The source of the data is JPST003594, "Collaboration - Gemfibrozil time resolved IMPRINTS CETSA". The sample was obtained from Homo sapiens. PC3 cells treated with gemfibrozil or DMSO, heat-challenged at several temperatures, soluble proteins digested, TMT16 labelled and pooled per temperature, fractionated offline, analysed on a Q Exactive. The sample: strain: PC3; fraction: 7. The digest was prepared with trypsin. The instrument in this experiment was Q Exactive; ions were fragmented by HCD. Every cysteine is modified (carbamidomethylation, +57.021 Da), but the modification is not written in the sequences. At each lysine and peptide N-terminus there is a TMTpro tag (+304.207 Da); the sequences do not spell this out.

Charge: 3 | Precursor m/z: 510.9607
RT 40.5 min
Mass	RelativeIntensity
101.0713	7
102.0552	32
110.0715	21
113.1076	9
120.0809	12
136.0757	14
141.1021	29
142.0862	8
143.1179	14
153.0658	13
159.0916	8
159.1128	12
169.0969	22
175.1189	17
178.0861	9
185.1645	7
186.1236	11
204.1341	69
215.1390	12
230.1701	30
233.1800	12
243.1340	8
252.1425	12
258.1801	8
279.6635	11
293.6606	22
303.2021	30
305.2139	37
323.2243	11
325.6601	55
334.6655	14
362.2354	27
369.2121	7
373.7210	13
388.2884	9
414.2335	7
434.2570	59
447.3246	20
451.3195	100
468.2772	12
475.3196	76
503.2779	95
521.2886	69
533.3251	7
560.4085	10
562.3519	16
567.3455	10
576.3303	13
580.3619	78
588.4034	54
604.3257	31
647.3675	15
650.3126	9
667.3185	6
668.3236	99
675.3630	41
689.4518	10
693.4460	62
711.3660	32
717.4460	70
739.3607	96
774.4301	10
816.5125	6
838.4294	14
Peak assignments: 451.3195 y1 | 580.3619 y2 | 693.4460 y3 | 434.2570 b1 | 521.2886 b2 | 668.3236 b3 | 739.3607 b4 | 838.4294 b5 | 562.3519 y2-H2O | 503.2779 b2-H2O | 604.3257 b3-CH4SO | 650.3126 b3-H2O | 675.3630 b4-CH4SO | 774.4301 b5-CH4SO | 711.3660 a4 | 102.0552 Imm-E | 305.2139 whole tag
Candidate: ESM(ox)AVLEK (confidence 0.99)
Intensity explained: 50%
Protein match: Calcium-binding protein 39 (CAB39, Q9Y376)
Neutral mass: 1529.860 Da